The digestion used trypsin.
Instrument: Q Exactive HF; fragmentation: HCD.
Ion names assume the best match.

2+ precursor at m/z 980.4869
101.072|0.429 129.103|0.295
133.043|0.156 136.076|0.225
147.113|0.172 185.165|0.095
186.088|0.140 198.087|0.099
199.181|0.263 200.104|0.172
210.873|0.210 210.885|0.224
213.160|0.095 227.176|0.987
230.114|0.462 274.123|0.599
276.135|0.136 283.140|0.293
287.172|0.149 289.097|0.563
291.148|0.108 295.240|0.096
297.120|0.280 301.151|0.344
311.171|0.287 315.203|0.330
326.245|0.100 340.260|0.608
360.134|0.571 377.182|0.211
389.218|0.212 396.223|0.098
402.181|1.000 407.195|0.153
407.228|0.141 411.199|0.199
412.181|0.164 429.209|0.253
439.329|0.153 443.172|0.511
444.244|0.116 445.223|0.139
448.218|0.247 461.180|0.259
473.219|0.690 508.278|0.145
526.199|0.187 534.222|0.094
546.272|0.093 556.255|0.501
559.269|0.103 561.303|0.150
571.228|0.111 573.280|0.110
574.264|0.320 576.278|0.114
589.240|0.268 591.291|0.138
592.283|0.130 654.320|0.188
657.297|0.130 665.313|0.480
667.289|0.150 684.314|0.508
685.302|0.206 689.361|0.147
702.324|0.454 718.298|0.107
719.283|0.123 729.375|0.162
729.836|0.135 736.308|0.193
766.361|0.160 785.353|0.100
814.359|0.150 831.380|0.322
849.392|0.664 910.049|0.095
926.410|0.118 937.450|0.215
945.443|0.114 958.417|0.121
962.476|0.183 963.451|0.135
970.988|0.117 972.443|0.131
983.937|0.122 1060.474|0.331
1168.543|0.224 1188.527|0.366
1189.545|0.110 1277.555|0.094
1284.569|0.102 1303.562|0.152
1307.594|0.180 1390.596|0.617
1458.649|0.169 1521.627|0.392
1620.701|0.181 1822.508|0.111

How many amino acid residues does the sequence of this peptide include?
A total of 19 residues.

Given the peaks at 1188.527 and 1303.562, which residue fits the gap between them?
The gap amounts to 115.035; the matching residue is aspartate (D) at residue mass 115.027.

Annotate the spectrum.
129.103: y1-H2O, 147.113: y1, 199.181: a2, 227.176: b2, 315.203: y3, 326.245: int(LIV), 340.260: b3, 439.329: b4, 444.244: y4, 559.269: y5, 729.375: y7, 1060.474: y10, 1188.527: y12, 1303.562: y13, 1390.596: y14, 1521.627: y15, 1620.701: y16

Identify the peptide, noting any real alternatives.
ILIVMSDGASEDAVDEPAK, probability 0.99

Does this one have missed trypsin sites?
No.

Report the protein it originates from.
Uncharacterized protein LOC116307834 (LOC116307834, A0A6P8J886, Actinia tenebrosa), residues 2080 to 2098.

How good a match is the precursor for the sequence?
Compared with the calculated m/z (980.4826), the error amounts to +4.4 ppm.